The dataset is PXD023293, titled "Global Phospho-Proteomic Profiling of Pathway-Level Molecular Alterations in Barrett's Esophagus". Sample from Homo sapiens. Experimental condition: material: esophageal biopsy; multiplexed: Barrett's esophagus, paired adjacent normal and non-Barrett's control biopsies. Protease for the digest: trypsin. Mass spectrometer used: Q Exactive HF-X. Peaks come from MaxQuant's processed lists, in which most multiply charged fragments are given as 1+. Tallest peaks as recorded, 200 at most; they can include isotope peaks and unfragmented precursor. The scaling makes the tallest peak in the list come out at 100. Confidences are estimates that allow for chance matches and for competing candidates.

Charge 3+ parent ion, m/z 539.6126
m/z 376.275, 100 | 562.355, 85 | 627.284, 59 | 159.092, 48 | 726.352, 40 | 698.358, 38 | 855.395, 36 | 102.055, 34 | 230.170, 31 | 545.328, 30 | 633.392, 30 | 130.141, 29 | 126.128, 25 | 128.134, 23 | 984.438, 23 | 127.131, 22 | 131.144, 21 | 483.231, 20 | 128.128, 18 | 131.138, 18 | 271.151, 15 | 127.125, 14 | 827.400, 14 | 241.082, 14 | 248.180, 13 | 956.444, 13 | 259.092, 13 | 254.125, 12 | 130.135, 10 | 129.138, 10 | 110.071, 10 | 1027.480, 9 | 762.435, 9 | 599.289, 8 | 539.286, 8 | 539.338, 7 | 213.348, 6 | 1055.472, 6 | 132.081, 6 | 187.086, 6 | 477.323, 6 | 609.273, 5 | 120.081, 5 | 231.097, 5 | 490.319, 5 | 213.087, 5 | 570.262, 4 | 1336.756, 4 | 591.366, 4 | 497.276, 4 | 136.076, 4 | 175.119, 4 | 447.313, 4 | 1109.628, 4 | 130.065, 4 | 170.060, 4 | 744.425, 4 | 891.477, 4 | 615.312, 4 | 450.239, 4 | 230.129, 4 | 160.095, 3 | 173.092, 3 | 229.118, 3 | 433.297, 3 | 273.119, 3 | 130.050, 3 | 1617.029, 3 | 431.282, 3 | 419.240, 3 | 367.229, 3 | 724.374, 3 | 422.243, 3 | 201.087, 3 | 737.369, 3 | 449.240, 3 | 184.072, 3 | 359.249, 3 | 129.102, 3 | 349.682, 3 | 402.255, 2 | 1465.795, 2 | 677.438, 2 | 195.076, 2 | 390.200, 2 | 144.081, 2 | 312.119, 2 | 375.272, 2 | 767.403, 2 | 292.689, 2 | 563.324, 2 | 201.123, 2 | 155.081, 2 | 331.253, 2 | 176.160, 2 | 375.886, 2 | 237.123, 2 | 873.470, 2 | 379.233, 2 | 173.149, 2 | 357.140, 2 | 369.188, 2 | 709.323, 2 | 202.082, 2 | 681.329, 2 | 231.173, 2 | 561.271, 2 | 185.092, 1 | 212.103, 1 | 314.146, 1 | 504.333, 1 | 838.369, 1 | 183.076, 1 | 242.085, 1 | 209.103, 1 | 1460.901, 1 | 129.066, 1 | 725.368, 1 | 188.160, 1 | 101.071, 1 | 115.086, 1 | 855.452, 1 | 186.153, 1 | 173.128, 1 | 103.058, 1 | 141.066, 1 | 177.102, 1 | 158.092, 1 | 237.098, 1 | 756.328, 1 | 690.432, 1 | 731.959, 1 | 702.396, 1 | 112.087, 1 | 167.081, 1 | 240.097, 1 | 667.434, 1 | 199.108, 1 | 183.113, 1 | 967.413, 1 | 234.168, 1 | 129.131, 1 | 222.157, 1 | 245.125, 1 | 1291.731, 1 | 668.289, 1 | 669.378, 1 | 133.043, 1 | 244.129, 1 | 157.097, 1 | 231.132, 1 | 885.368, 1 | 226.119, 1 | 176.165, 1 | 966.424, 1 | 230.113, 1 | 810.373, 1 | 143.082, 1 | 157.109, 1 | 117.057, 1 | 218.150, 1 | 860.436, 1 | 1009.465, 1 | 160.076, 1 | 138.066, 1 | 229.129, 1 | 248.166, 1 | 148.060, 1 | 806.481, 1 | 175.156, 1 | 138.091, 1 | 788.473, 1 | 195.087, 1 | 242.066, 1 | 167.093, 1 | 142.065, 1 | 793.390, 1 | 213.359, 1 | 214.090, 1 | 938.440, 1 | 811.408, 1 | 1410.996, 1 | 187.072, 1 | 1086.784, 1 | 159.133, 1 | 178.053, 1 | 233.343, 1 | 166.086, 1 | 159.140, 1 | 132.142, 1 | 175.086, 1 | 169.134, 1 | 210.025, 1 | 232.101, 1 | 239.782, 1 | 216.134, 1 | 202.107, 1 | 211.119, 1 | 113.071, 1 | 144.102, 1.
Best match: NRPDSGVEEAWK(tmt)
Chance of being right: 0.99
PTMs: a TMT 6/10/11-plex tag on K12 | Formula: C67[13C]4H110N19[15N]O23 | Theoretical neutral mass: 1615.8157 Da | Mass error: +0.2 ppm | Share of listed intensity explained: 79% | Bonds covered: 9 of 11 | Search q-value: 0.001 | Protein: Periplakin (PPL, O60437) | Position in protein: 883-894 | Observed mass: 1615.816 Da
Fragment ions:
y1	376.275
y2	562.355
y3	633.392
y4	762.435
y5	891.477
b2	271.151
b4	483.231
b5	570.262
b6	627.284
b6++	314.146
b7	726.352
b8	855.395
b9	984.438
b10	1055.472
y1-NH3	359.249
y2-NH3	545.328
y4-H2O	744.425
y5-H2O	873.470
b2-NH3	254.125
b6-H2O	609.273
b7-NH3	709.323
b8-NH3	838.369
b9-H2O	966.424
b9-NH3	967.413
a6	599.289
a7	698.358
a8	827.400
a9	956.444
a10	1027.480
int. GV-CO	129.102
int. GV	157.097
int. EA-CO	173.092
int. EA-H2O	183.076
int. PD-CO	185.092
int. EA	201.087
int. VE-CO	201.123
int. PD	213.087
int. SGV-H2O	226.119
int. VE	229.118
int. EE-CO	231.097
int. EE-H2O	241.082
int. SGV	244.129
int. EE	259.092
int. PDSG	357.140
int. RPD	369.188
E immonium	102.055
R-NH3 immonium	112.087
W immonium	159.092
cleaved tag	230.170
tag reporter	126.128
tag reporter	127.125
tag reporter	127.131
tag reporter	128.128
tag reporter	128.134
tag reporter	129.131
tag reporter	129.138
tag reporter	130.135
tag reporter	130.141
tag reporter	131.138
tag reporter	131.144
E immonium 13C	103.058
tag reporter 13C	132.142
int. PD 13C	214.090
cleaved tag 13C	231.173
int. EE-CO 13C	232.101
int. EE-H2O 13C	242.085